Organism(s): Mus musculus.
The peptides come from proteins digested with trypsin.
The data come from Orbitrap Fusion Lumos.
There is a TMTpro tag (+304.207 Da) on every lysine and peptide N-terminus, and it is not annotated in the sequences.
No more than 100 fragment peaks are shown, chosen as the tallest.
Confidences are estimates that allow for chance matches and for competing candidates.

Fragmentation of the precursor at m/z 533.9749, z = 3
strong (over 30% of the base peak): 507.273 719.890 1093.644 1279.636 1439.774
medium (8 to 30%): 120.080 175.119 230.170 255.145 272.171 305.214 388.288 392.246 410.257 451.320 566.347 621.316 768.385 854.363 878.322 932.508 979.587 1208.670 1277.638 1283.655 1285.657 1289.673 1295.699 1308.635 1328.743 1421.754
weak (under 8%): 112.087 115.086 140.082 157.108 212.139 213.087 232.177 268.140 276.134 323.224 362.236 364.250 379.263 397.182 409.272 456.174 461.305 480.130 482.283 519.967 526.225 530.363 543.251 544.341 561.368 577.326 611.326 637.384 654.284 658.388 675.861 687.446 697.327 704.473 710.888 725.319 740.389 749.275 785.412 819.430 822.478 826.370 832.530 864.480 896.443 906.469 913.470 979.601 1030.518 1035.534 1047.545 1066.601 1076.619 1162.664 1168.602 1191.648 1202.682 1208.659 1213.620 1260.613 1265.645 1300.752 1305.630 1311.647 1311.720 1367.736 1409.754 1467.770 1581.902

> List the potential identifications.
SN(deam)NFQKPR 99%

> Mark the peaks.
112.087,Imm-R-NH3
120.080,Imm-F
157.108,y1-H2O
175.119,y1
255.145,y2-NH3
272.171,y2
305.214,whole tag
364.250,a1
392.246,b1
507.273,b2
621.316,b3
687.446,y3-NH3
704.473,y3
740.389,a4
768.385,b4
822.478,internal NFQK
832.530,y4
896.443,b5
979.601,y5
1076.619,y6-NH3
1093.644,y6
1191.648,y7-NH3
1208.670,y7
1300.752,a6
1311.720,b6-NH3
1328.743,b6